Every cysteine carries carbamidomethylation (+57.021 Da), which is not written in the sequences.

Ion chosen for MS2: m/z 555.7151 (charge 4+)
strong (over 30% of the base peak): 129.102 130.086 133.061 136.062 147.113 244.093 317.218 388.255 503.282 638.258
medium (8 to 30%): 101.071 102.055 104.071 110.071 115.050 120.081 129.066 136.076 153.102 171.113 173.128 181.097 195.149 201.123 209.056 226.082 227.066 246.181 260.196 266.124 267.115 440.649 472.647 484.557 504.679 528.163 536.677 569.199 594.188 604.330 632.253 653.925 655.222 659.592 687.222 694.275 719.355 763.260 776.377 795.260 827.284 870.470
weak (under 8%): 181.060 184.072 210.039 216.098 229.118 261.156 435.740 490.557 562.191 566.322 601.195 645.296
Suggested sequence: not identified
Precursor neutral mass: 2218.831 Da

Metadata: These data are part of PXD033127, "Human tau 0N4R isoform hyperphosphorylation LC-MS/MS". Material from Homo sapiens was analysed. Sample details: material: recombinant tau 0N4R protein; genotype: wild type tau; treatment: PKA then SAPK4 phosphorylation. The digesting enzyme was trypsin. Acquisition was done on Q Exactive.